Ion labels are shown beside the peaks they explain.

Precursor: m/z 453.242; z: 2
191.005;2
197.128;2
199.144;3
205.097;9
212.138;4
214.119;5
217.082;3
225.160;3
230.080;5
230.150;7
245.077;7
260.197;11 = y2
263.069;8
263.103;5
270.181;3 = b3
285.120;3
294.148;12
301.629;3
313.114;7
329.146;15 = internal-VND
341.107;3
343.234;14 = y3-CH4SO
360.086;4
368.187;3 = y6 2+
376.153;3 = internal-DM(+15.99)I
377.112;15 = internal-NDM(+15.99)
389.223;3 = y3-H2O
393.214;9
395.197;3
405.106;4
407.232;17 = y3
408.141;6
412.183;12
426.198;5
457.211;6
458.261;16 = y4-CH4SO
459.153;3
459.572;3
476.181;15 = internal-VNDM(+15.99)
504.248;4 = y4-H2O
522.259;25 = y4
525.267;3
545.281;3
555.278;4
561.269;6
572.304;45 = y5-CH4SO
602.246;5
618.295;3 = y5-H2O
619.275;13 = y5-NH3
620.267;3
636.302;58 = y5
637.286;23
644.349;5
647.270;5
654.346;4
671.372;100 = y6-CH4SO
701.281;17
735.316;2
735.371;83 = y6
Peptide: AVVNDM(+15.99)IK, probability 99%
Chemical formula: C38H68N10O13S
Theoretical neutral mass: 904.4688 Da
Share of listed intensity explained: 66%
Source protein: ATP synthase subunit b (atpF, Q8KGE9)
Residues: 161-168
Observed mass: 904.469 Da

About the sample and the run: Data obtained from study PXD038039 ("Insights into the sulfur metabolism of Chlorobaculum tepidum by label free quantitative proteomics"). The sample was obtained from Chlorobaculum tepidum TLS. Recorded for this sample: material: extracellular sulfur globules; time: 20 hours post incubation. Cleaved with trypsin. The experiment used HCD for fragmentation.